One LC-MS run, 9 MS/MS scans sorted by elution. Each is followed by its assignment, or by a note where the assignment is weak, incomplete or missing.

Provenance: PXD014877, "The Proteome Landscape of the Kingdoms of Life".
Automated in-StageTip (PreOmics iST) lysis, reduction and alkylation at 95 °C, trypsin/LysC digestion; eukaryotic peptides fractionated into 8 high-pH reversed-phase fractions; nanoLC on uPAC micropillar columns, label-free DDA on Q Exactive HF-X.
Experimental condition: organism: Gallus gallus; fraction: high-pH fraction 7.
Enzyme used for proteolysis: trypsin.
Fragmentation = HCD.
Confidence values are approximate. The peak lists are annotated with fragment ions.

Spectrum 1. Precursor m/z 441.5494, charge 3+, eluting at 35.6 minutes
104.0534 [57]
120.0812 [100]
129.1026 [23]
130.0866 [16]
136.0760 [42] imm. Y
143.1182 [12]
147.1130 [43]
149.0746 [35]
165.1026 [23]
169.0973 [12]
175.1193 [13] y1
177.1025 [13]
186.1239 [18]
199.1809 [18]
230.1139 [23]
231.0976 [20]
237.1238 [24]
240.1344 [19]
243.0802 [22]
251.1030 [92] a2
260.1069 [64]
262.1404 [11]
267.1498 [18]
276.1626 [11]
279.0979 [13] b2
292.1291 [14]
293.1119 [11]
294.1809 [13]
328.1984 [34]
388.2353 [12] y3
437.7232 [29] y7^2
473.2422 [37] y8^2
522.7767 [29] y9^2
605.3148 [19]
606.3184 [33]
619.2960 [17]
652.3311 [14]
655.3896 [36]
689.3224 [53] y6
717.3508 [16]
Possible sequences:
  DYVAK[Carbamidomethyl]GEDVNR, medium, 75%

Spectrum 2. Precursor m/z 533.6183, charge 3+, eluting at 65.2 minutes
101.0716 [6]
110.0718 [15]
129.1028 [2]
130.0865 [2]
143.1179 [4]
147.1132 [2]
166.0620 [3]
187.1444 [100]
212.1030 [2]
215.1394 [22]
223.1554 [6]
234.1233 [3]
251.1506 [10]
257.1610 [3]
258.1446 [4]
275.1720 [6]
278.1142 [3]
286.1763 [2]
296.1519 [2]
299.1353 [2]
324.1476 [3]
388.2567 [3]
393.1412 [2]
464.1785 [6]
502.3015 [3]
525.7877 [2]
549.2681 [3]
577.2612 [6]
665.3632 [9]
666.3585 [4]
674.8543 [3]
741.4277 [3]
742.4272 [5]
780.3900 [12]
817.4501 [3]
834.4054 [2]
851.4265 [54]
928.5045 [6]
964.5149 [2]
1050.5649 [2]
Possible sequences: unknown

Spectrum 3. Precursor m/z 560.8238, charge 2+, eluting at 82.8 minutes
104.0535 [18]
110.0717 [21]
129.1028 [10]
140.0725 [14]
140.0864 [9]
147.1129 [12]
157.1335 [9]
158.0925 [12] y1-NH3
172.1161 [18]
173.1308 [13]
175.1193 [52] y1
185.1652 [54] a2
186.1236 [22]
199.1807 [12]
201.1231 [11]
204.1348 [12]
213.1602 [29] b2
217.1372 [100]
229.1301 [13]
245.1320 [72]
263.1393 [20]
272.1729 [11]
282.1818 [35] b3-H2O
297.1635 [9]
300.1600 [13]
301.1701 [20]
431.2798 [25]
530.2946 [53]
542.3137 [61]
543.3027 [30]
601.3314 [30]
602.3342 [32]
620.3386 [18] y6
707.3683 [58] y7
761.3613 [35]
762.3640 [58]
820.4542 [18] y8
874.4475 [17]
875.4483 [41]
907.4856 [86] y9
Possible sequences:
  VLSLSTSSAVR with an M+1 precursor, high, 99%
Modified residues: none
Calculated mass: 1118.6295 Da
Explained intensity: 31%
Species: Gallus gallus
Stretches of unproven order: V1-L2, T6-V10

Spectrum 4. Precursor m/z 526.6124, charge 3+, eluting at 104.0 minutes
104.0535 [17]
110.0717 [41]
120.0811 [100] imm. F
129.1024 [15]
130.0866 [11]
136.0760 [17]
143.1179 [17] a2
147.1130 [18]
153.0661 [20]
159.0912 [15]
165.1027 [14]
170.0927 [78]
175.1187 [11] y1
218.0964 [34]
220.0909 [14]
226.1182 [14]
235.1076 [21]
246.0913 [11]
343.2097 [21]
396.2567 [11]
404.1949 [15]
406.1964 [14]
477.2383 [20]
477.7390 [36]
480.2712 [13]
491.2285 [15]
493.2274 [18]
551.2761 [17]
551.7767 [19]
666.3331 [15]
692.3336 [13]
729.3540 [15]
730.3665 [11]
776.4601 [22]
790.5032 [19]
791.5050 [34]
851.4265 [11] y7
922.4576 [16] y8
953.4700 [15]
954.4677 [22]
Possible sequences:
  VASAAAK[Carbamidomethyl]AALEEFSR, very low, 25%
  [Carbamidomethyl]-VASAAAKAALEEFSR, very low, 10%
The peaks do not settle the modification site.

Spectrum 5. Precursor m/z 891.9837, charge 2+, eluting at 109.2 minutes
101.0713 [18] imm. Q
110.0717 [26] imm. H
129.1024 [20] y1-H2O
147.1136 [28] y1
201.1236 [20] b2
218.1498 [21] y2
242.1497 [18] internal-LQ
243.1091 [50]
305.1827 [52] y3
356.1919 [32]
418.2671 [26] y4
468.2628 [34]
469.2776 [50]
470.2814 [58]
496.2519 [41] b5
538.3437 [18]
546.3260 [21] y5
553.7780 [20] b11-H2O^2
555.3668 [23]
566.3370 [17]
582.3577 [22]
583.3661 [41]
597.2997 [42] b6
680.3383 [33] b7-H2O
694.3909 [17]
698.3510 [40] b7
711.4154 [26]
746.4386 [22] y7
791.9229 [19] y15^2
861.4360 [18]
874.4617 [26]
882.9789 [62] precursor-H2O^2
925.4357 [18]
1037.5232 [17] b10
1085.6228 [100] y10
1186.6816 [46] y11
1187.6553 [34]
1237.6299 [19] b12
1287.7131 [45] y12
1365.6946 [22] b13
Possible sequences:
  SLTGHTTPIESLQISAK, high, 99%
Modified residues: none
Calculated mass: 1781.9523 Da
Explained intensity: 62%
Species: Gallus gallus
Stretches of unproven order: S1-L2, T3-H5, P8-E10, S11-L12

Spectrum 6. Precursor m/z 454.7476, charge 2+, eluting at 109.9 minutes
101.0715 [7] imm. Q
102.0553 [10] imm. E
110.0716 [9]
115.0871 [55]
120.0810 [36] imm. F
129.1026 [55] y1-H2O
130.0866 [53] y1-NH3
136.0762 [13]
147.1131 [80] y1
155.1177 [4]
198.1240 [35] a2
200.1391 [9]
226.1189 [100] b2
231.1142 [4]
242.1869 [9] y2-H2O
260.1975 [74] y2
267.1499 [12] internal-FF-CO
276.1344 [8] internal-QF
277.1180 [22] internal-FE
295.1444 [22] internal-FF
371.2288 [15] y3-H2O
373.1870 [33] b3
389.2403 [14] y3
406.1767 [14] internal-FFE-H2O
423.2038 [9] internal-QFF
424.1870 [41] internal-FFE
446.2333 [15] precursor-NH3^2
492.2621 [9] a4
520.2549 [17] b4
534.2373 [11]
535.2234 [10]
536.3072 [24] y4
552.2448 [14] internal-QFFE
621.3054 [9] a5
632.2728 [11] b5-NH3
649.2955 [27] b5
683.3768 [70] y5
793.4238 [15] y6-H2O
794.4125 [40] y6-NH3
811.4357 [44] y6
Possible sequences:
  PQFFEIK, high, 99%
Modified residues: none
Calculated mass: 907.4804 Da
Explained intensity: 89%
Species: Gallus gallus
Stretches of unproven order: none

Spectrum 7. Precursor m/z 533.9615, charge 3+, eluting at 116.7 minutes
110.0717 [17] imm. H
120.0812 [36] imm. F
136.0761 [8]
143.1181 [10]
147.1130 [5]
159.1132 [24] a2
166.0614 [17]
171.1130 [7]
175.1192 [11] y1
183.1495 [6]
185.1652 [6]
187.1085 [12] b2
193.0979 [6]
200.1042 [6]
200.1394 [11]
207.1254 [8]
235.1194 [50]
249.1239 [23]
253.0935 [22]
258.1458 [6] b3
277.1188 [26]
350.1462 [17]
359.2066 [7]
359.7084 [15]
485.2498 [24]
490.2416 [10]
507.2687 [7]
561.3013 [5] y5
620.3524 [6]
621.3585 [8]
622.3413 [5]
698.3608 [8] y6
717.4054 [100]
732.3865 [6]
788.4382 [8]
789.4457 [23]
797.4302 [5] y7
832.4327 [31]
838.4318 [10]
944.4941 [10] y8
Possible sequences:
  SVAVAQVFVHGESLR with an M+1 precursor, fairly high, 95%
Modified residues: none
Calculated mass: 1597.8576 Da
Explained intensity: 22%
Stretches of unproven order: S1-V2, V4-V7, G11-L14

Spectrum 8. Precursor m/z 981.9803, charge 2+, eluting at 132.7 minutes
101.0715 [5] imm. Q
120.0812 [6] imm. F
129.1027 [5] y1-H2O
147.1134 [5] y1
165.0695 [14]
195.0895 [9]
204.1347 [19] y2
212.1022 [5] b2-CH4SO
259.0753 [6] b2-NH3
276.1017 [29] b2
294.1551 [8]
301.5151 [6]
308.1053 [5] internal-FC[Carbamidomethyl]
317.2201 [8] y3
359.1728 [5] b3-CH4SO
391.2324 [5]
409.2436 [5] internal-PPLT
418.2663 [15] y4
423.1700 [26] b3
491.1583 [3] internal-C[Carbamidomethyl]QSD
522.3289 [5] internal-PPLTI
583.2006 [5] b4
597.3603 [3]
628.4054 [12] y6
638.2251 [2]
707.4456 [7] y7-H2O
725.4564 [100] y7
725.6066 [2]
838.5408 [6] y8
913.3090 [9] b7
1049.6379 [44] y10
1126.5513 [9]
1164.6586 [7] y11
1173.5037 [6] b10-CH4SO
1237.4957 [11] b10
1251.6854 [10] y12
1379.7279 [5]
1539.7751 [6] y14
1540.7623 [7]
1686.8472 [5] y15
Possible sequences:
  M[Oxidation]QFC[Carbamidomethyl]QSDPNLPPLTIGK with an M+1 precursor, high, 99%
Modified residues: oxidation on M1 and carbamidomethylation on C4
Calculated mass: 1960.9387 Da
Explained intensity: 84%
Species: Gallus gallus
Stretches of unproven order: M1-Q2, P8-N9, P12-L13

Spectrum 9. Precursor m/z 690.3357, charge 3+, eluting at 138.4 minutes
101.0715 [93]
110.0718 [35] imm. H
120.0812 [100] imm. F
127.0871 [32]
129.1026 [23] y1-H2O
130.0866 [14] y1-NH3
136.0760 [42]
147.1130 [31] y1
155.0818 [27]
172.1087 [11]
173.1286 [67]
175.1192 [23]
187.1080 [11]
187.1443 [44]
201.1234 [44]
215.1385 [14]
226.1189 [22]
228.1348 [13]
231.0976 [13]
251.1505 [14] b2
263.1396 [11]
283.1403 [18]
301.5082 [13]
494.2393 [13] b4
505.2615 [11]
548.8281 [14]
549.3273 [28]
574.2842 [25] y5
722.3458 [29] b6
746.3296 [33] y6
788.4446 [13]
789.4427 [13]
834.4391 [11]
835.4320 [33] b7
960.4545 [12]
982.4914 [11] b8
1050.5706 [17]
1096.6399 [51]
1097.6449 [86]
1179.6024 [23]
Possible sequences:
  HLNEIDLFNNID[Carbamidomethyl]PNESK, medium, 70%